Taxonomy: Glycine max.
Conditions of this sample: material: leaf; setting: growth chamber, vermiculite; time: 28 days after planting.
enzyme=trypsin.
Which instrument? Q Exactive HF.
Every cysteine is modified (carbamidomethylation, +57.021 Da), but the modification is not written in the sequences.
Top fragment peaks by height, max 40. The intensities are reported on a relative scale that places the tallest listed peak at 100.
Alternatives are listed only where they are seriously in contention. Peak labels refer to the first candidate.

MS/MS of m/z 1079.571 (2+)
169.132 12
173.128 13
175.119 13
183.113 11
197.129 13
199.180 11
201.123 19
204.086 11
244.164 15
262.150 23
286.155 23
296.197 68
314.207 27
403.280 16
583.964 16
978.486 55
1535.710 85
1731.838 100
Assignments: 175.119 is y1; 978.486 is y9; 1535.710 is y15; 1731.838 is y17; 201.123 is b2; 314.207 is b3; 183.113 is b2-H2O; 296.197 is b3-H2O; 173.128 is a2; 169.132 is int. PV-CO; 197.129 is int. PV
Likeliest peptide: ISLIPVPSNTSAPGFSFGNPR (90%)
Calculated monoisotopic mass: 2157.1219 Da
Share of listed intensity explained: 78%
Bond coverage: 6 of 20
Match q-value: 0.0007
Protein match: NAD(P)-binding domain-containing protein (LOC100790239, I1LQL6)
Protein positions: 72-92
Residues whose order the peaks leave open: I1-S2, P5-V6, P7-A12, P13-P20